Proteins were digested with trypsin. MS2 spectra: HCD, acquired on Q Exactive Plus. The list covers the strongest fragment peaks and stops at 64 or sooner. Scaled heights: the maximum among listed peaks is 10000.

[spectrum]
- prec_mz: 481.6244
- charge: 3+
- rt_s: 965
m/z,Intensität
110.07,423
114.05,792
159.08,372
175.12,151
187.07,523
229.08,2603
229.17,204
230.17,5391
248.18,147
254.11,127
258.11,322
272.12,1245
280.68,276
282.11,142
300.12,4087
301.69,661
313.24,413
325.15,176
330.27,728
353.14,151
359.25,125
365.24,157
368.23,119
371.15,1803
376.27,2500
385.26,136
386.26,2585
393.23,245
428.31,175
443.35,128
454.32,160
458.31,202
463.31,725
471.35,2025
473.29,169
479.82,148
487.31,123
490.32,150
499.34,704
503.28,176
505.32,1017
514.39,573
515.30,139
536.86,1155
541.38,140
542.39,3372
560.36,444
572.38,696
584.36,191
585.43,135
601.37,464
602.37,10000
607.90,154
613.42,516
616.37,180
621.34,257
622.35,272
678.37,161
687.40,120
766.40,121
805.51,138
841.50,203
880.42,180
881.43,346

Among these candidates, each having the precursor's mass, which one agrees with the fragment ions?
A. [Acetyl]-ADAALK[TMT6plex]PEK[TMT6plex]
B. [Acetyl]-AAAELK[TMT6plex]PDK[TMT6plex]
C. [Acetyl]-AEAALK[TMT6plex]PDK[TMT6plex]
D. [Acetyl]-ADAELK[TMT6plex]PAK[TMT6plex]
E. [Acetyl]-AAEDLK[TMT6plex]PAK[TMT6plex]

A - [Acetyl]-ADAALK[TMT6plex]PEK[TMT6plex]. How many b and y ions does each candidate match? 12 for A, 2 for B, 2 for C, 6 for D and 2 for E.

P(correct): 99%
Assigned peaks: 602.37 -> y3, 230.17 -> whole tag, 300.12 -> b3, 542.39 -> internal ALK[TMT6plex], 229.08 -> b2, 376.27 -> y1, 471.35 -> internal LK[TMT6plex], 371.15 -> b4, 272.12 -> a3, 536.86 -> y5 2+, 505.32 -> y2, 114.05 -> b1, 572.38 -> y6 2+, 301.69 -> y3 2+, 187.07 -> internal DA, 613.42 -> internal AALK[TMT6plex], 159.08 -> internal DA-CO, 258.11 -> internal DAA, 841.50 -> b6, 584.36 -> y3-H2O, 607.90 -> y7 2+, 353.14 -> b4-H2O, 282.11 -> b3-H2O, 443.35 -> internal LK[TMT6plex]-CO, 359.25 -> y1-NH3, 487.31 -> y2-H2O
Likely co-fragmented peptide: [TMT6plex]-YLDGSDPSK[TMT6plex]/3 at m/z 480.60, with 463.31 -> y2, 560.36 -> y3, 621.34 -> b3, 678.37 -> b4, 880.42 -> b6